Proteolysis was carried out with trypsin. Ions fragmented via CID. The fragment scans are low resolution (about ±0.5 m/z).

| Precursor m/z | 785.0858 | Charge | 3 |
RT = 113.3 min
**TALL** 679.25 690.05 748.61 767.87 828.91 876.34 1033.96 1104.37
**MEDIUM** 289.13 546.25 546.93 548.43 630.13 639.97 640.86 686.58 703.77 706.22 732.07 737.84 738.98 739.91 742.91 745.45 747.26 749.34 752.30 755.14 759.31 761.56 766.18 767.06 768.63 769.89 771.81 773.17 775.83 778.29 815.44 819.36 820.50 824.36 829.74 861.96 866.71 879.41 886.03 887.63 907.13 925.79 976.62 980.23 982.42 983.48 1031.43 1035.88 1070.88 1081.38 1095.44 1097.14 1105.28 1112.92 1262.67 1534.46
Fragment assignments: y5 = 679.25; y6 +V = 778.29; y7 +T = 879.41; y8 +C = 982.42; y9 +I = 1095.44; y9^2+ = 548.43; y15^2+ = 876.34; b12^2+ = 630.13; b13^2+ +I = 686.58; b14^2+ +C = 737.84; b19^2+ = 1033.96; y4-18 = 546.25; b16-18^2+ = 828.91
Proposed peptide: TQTGNTTTINIIICTVDYLLR 90%
Monoisotopic mass: 2352.2359 Da; Precursor mass error: -0.1 ppm; Share of listed intensity explained: 28%; Bonds covered: 7 of 20; Precursor neutral mass: 2352.236 Da; Stretches of unproven order: T1-T6, T7-I12, D17-L19, L20-R21